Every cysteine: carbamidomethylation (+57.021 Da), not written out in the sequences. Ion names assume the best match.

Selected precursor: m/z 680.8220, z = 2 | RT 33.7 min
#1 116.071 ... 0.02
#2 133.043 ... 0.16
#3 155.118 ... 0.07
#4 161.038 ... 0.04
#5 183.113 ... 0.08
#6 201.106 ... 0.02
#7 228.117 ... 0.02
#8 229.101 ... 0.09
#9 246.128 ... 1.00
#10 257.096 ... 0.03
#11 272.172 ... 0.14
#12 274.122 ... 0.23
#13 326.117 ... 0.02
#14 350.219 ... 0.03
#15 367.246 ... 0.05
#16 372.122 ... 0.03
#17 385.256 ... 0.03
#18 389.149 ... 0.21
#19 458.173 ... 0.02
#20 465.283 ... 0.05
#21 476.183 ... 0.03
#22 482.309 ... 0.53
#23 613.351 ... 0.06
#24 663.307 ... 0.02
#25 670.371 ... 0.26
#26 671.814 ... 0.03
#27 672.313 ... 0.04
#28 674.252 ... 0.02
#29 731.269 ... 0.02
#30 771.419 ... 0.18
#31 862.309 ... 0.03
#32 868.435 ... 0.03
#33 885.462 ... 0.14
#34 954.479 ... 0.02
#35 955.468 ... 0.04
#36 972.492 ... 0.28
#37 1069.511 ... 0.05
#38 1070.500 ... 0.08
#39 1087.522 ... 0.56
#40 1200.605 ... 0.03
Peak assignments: 116.071 (y1), 272.172 (y2), 385.256 (y3), 482.309 (y4), 613.351 (y5), 670.371 (y6), 771.419 (y7), 885.462 (y8), 972.492 (y9), 1087.522 (y10), 1200.605 (y11), 274.122 (b2), 389.149 (b3), 476.183 (b4), 367.246 (y3-H2O), 465.283 (y4-NH3), 868.435 (y8-NH3), 954.479 (y9-H2O), 955.468 (y9-NH3), 1069.511 (y10-H2O), 1070.500 (y10-NH3), 458.173 (b4-H2O), 674.252 (b6-NH3), 731.269 (b7-NH3), 862.309 (b8-NH3), 133.043 (a1), 246.128 (a2), 671.814 (precursor-H2O++), 672.313 (precursor-NH3++), 201.106 (MP-CO internal), 229.101 (MP internal)
Matches:
1. CLDSNTGMPIRP [firm, 99%]
Modifications: only the fixed ones
Formula: C55H93N17O19S2
Precursor error: +1.4 ppm
Backbone bonds with an ion: 11 of 11
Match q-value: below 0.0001
Protein: UPF0482 protein plu2232 (plu2232, Q7N4T5)
Species: Photorhabdus laumondii
Observed mass: 1359.629 Da
Order not fixed by the main ion series: none

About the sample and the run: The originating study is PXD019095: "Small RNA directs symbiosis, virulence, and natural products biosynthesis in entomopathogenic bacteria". The sample material stems from Photorhabdus laumondii. Peptides were produced with trypsin as the protease. The mass spectrometer used for acquisition was Q Exactive.